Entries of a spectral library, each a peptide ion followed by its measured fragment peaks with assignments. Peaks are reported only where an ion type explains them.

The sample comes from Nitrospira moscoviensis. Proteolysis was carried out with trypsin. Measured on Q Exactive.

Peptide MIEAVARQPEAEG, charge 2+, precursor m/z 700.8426
101.072  4 "Q immonium";
102.056  6 "E immonium";
104.053  18 "M immonium";
112.088  3 "R-NH3 immonium";
143.119  3 "internal AV-CO";
171.114  3 "internal AV";
173.093  8 "internal EA-CO";
183.078  3 "internal EA-H2O";
187.072  18 "y(2)-H2O";
199.109  5 "internal PE-CO";
201.087  17 "internal EA";
205.083  3 "y(2)";
215.140  4 "internal IE-CO";
217.137  100 "a(2)";
227.103  11 "internal PE";
243.134  6 "internal IE";
245.132  30 "b(2)";
276.121  4 "y(3)";
282.148  3 "internal EAV-H2O";
298.140  8 "internal PEA";
300.157  3 "internal EAV";
314.170  7 "internal IEA";
355.163  2 "internal QPE";
374.175  13 "b(3)";
427.186  5 "internal PEAE";
445.212  9 "b(4)";
484.205  2 "y(5)-H2O";
502.212  8 "y(5)";
544.271  2 "b(5)";
612.268  2 "y(6)-H2O";
769.342  2 "y(7)-NH3";
771.419  8 "b(7)";
786.374  8 "y(7)";
857.412  21 "y(8)";
871.479  4 "a(8)";
899.483  8 "b(8)";
956.490  12 "y(9)";
1027.514  13 "y(10)";
1097.578  2 "a(10)";
1125.563  6 "b(10)";
1138.532  4 "y(11)-H2O";
1156.562  26 "y(11)"
How sure: strong

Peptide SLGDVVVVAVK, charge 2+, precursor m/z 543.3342
84.082  6 "K-NH3 immonium";
86.097  40 "L/I immonium";
129.103  12 "y(1)-H2O";
130.087  4 "y(1)-NH3";
143.118  2 "internal LG-CO";
147.113  7 "y(1)";
171.114  2 "internal LG";
171.150  2 "internal VV-CO";
173.129  100 "a(2)";
199.145  4 "internal VV";
201.124  17 "b(2)";
240.135  1 "b(3)-H2O";
246.182  4 "y(2)";
258.145  2 "b(3)";
270.181  3 "internal VVA";
272.125  5 "internal GDV";
286.140  2 "internal LGD";
298.214  4 "internal VVV";
314.171  1 "internal DVV";
317.219  7 "y(3)";
369.250  5 "internal VVVA";
371.193  7 "internal GDVV";
373.173  2 "b(4)";
413.240  1 "internal DVVV";
416.288  6 "y(4)";
515.357  4 "y(5)";
614.424  5 "y(6)";
713.487  2 "y(7)";
828.516  1 "y(8)";
885.542  9 "y(9)"
How sure: very strong

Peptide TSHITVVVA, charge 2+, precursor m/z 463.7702
72.082  100 "V immonium";
74.061  2 "a(1)";
86.097  22 "L/I immonium";
90.056  8 "y(1)";
110.072  7 "H immonium";
171.149  2 "internal VV-CO";
189.124  13 "y(2)";
199.145  1 "internal VV";
251.151  2 "internal HI";
308.136  1 "b(3)-H2O";
326.146  9 "b(3)";
338.184  1 "internal SHI";
411.238  1 "a(4)";
439.230  5 "b(4)";
451.268  1 "internal HITV";
522.268  4 "b(5)-H2O";
540.279  4 "b(5)";
621.337  9 "b(6)-H2O";
639.346  6 "b(6)";
720.407  2 "b(7)-H2O";
738.415  3 "b(7)"
How sure: very strong

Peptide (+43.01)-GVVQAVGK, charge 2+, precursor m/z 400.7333
72.081  100 "V immonium";
84.081  3 "K-NH3 immonium";
101.034  6 "b(1)";
101.071  1 "Q immonium";
129.102  24 "y(1)-H2O";
130.086  2 "y(1)-NH3";
147.112  5 "y(1)";
157.096  6 "internal VG";
171.149  3 "internal VV-CO";
172.107  9 "a(2)";
182.092  1 "b(2)-H2O";
186.123  4 "y(2)-H2O";
199.144  1 "internal VV";
200.102  24 "b(2)";
204.133  18 "y(2)";
228.133  11 "internal VQ";
271.176  2 "a(3)";
281.159  2 "b(3)-H2O";
299.170  19 "b(3)";
301.185  2 "y(6)(2+)";
303.201  9 "y(3)";
356.191  2 "internal QAVG";
374.238  14 "y(4)";
398.237  2 "internal VVQA";
485.269  9 "y(5)-NH3";
502.296  8 "y(5)";
601.364  11 "y(6)"
How sure: strong

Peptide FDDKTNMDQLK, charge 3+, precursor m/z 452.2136
101.071  4 "Q immonium";
104.053  3 "M immonium";
120.080  100 "F immonium";
129.102  43 "y(1)-H2O";
130.086  12 "y(1)-NH3";
147.112  14 "y(1)";
260.195  3 "y(2)";
263.103  3 "b(2)";
370.244  3 "y(3)-H2O";
371.226  2 "y(3)-NH3";
375.132  2 "internal MDQ";
388.250  4 "y(3)";
489.255  3 "y(8)(2+)";
503.279  6 "y(4)";
546.768  2 "y(9)(2+)";
731.329  2 "y(6)-NH3";
748.358  3 "y(6)";
849.410  7 "y(7)"
How sure: very strong